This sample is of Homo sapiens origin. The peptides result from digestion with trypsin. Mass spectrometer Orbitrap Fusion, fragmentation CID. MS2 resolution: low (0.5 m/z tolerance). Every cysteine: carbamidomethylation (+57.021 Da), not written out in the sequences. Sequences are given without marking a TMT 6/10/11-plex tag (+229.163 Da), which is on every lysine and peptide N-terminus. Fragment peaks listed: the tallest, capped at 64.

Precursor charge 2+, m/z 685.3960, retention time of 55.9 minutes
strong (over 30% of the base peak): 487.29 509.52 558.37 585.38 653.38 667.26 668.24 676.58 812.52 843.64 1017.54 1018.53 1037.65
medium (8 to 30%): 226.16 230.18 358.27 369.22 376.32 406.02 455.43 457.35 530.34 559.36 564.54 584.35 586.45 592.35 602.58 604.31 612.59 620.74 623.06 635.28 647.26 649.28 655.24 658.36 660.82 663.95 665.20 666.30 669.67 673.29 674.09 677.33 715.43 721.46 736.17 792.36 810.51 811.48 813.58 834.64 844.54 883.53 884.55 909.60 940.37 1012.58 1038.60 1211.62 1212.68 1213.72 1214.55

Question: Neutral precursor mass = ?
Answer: By the relation M = (m/z − 1.00728) × 2, M is 1368.777 Da.

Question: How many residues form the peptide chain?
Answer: 9 residues.

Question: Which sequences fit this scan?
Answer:
- GAEAPPNQK (near certain)

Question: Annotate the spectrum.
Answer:
812.52	y5
558.37	b4
487.29	b3
676.58	precursor-H2O++
883.53	y6
813.58	y5 isotope
559.36	b4 isotope
884.55	y6 isotope
655.24	b5
715.43	y4
376.32	y1
1012.58	y7

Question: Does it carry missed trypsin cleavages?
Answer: None.

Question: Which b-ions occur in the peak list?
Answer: b3, b4 and b5.

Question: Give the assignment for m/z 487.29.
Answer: m/z 487.29 represents b3, namely the first 3 residues (GAE), charge 1+.

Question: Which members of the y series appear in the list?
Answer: y1, y4, y5, y6 and y7.